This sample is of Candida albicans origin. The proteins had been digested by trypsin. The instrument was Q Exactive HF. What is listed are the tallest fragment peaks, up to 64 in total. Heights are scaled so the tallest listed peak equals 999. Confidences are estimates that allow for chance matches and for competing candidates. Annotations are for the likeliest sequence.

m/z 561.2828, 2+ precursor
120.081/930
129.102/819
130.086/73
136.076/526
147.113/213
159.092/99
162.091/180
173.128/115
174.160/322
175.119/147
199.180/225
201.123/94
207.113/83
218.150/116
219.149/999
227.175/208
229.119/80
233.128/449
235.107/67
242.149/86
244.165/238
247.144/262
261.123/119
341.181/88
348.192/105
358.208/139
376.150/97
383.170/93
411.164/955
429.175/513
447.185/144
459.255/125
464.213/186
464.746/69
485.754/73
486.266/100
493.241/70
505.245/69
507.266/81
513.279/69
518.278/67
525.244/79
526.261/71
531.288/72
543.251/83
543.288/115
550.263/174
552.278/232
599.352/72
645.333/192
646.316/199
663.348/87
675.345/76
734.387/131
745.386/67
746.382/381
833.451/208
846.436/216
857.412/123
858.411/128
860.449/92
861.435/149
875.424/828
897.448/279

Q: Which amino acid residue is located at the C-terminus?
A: K (lysine).

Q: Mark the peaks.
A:
| m/z | ion |
|---|---|
| 120.081 | F immonium |
| 129.102 | y1-18 |
| 130.086 | y1-17 |
| 147.113 | y1 |
| 159.092 | W immonium |
| 219.149 | a2 |
| 244.165 | y2 |
| 247.144 | b2 |
| 341.181 | y3-17 |
| 348.192 | a3 |
| 358.208 | y3 |
| 459.255 | y4 |
| 552.278 | parent-18^2+ |
| 645.333 | y5 |
| 746.382 | y6 |
| 857.412 | y7-18 |
| 858.411 | y7-18 isotope |
| 875.424 | y7 |

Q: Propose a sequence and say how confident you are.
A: FVETWTNPK (confidence 99%)